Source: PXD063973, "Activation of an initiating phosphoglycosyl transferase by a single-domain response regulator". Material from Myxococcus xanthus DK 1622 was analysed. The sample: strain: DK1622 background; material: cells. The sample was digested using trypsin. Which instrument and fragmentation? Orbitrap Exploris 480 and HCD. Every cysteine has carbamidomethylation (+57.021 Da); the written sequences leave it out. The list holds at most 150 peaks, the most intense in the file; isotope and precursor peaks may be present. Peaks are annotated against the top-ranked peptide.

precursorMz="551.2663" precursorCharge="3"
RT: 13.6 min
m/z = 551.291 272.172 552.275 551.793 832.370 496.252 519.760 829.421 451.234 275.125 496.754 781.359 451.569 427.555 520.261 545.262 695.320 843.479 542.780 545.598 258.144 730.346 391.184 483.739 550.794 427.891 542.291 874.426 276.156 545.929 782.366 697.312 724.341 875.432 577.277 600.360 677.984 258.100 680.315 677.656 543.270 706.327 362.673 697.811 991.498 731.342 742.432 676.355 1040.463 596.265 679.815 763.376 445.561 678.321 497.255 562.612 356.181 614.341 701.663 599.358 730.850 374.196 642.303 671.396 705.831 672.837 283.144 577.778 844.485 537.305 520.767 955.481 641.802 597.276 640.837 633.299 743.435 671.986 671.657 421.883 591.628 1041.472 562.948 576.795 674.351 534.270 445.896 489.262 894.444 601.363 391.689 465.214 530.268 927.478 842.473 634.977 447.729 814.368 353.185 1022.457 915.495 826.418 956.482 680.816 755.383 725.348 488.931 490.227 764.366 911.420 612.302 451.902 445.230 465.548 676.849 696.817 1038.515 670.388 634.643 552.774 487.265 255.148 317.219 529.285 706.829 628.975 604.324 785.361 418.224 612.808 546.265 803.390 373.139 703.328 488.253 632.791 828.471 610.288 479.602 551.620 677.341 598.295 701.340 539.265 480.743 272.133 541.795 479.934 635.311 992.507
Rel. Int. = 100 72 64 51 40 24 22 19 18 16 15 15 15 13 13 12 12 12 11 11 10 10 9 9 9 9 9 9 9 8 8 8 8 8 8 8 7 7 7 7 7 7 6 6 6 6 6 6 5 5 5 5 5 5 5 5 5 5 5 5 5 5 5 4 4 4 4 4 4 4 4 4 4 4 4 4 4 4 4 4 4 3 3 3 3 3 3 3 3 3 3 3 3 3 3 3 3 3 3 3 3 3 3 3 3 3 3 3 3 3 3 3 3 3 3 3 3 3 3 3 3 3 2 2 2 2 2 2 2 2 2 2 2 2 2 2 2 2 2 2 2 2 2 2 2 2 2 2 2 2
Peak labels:
y2-H2O 258.144
y2 276.156
b3-NH3 353.185
y3 391.184
y8++ 519.760
y8++ iso1 520.261
y8++ iso2 520.767
p-H2O+++ 545.262
p-H2O+++ iso1 545.598
p-H2O+++ iso2 545.929
p-H2O+++ iso3 546.265
y9++ 577.277
y9++ iso1 577.778
b5-H2O 596.265
y10-H2O++ 632.791
y10++ 641.802
y10++ iso1 642.303
b11-H2O++ 679.815
b11-NH3++ 680.315
b11-NH3++ iso1 680.816
y11-H2O++ 696.817
y11-NH3++ 697.312
y11-NH3++ iso1 697.811
y11++ 705.831
y11++ iso1 706.327
y11++ iso2 706.829
y6 755.383
y8 1038.515
Likeliest peptide: QIQEDPWHRADEK
Conf.: 98%
Alternatives: none
PTMs: none
Precursor error: +1.2 ppm
Backbone bonds with an ion: 7 of 12
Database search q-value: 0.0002
Protein: Small ribosomal subunit protein bS1 (rpsA, Q1D5U8)
Organism: Myxococcus xanthus
Residues whose order the peaks leave open: Q1-I2, P6-W7, H8-A10, E12-K13